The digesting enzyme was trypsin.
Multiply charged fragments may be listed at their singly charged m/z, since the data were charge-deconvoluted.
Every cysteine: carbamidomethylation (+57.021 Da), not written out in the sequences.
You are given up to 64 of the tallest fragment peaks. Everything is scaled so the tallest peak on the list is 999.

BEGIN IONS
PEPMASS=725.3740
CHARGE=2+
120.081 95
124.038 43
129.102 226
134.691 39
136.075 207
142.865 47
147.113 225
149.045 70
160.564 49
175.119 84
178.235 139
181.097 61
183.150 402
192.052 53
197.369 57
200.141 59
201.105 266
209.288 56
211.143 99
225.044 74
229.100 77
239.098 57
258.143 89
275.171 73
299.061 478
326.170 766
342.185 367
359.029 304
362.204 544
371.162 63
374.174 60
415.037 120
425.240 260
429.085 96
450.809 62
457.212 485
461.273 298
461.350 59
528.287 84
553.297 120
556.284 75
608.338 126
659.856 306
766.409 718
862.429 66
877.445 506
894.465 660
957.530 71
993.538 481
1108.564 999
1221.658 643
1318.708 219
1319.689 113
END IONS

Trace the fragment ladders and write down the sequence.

Given a precursor m/z of 725.3740 and a charge of 2+, the neutral mass equals 1448.733 Da.

y series, reading in from the C-terminus, initial value water plus a proton (19.018):
y1 147.113: +128.095 = K
y2 275.171: +128.058 = Q
y3 362.204: +87.033 = S
y4 461.273: +99.069 = V
y5 608.338: +147.065 = F
y7 766.409: +158.071 = a gap, perhaps A + S, or G + T
y8 894.465: +128.056 = Q
y9 993.538: +99.073 = V
y10 1108.564: +115.026 = D
y11 1221.658: +113.094 = L/I
y12 1318.708: +97.050 = P
Going from the last y ion to the whole peptide (MH+): 131.03 = M

b ladder, starting at 1.007 for a proton, read from the N-terminus:
b2 229.100: +228.093 = a gap, perhaps D + L/I, or E + V, or M + P, or N + N
b3 342.185: +113.085 = L/I
b4 457.212: +115.027 = D
b5 556.284: +99.072 = V

What the steps support is MPLDVQ<gap 158.071>FVSQK; they leave the rest open. Mass does not tell L from I, so L stands for either.

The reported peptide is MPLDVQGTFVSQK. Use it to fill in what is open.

158.071 = GT (calculated 158.069)
Calculated mass 1448.733 Da; observed 1448.733 Da.

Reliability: 99%
Interpreted peaks:
ion	m/z
Imm-F	120.081
y1-H2O	129.102
y1	147.113
internal PL-CO	183.150
a2	201.105
internal PL	211.143
b2	229.100
y2-NH3	258.143
y2	275.171
internal PLD	326.170
b3	342.185
y3	362.204
internal PLDV	425.240
b4	457.212
y4	461.273
a5	528.287
internal PLDVQ	553.297
b5	556.284
y5	608.338
y12++	659.856
y7	766.409
y8-NH3	877.445
y8	894.465
y9	993.538
y10	1108.564
y11	1221.658
y12	1318.708